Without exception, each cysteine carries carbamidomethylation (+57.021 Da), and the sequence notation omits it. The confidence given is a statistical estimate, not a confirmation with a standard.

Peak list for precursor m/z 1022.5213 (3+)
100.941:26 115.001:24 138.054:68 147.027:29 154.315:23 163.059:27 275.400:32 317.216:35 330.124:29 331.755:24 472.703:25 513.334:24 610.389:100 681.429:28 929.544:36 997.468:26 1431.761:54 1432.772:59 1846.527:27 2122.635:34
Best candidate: ASSTSLTSTQPTKTSGVPSGFNFTAPPVLGK (possible, 60%)
Observed mass: 3064.542 Da
Ion assignments: 317.216 [y3], 513.334 [y5], 610.389 [y6], 681.429 [y7], 929.544 [y9], 1431.761 [y14], 1432.772 [y14 13C]

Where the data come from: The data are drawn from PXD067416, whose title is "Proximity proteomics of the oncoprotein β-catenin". Sample: Homo sapiens. The protease here was trypsin. How were the spectra acquired? On LTQ Orbitrap Velos, using HCD.